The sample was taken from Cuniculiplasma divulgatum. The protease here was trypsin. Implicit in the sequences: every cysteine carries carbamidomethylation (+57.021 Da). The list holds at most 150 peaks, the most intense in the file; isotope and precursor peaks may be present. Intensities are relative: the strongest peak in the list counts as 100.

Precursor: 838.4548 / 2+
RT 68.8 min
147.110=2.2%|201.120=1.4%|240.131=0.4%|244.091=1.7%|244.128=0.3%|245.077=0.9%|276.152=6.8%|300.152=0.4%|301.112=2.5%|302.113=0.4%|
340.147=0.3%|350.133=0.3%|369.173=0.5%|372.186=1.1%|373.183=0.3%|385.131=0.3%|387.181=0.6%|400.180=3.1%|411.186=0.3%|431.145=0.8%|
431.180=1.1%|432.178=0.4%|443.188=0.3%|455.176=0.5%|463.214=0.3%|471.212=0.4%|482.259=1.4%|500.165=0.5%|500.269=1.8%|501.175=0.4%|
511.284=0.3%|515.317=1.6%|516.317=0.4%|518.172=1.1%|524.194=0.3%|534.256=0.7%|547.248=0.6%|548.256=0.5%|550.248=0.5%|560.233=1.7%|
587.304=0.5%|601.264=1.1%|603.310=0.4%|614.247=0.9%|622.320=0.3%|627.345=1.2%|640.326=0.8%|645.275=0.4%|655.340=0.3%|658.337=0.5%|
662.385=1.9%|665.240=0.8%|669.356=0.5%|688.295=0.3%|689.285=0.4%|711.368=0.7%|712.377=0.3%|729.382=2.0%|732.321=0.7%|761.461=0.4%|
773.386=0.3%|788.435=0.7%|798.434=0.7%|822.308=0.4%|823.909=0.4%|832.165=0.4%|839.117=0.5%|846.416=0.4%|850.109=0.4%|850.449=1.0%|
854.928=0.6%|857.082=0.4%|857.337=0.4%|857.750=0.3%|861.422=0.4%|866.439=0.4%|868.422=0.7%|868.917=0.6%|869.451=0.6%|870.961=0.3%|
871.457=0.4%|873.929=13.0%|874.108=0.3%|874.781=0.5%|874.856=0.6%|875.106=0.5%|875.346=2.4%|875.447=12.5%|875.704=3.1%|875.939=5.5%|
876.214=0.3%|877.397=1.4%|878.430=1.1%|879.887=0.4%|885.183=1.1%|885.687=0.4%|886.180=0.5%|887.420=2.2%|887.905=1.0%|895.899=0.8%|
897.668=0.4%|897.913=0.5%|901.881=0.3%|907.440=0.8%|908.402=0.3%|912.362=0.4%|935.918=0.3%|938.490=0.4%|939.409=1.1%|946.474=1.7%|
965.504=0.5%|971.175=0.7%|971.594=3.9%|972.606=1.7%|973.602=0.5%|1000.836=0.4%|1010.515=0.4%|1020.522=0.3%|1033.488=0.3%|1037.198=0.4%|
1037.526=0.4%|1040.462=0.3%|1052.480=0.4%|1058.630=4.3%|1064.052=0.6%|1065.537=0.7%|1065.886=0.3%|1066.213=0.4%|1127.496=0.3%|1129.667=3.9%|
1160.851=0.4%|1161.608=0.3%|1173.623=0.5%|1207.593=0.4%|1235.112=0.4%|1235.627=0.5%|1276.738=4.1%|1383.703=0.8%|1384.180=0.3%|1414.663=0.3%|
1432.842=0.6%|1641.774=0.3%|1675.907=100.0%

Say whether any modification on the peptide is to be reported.
None to report.

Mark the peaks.
147.11 [y(1)] | 515.32 [y(5)] | 662.39 [y(6)] | 761.46 [y(7)] | 971.59 [y(9)] | 1058.63 [y(10)] | 1129.67 [y(11)] | 1276.74 [y(12)] | 1432.84 [y(14)] | 244.09 [b(2)] | 301.11 [b(3)] | 400.18 [b(4)] | 547.25 [b(5)] | 1161.61 [b(11)] | 201.12 [y(2)-NH3] | 601.26 [b(6)-NH3] | 688.30 [b(7)-NH3] | 372.19 [a(4)] | 1675.91 [prec] | 302.11 [b(3) iso1] | 516.32 [y(5) iso1] | 972.61 [y(9) iso1] | 973.60 [y(9) iso2]

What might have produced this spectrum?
{"NEGVFASPIVFPTVAK": "99%"}

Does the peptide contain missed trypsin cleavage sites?
No, none.

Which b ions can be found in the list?
b2, b3, b4, b5 and b11.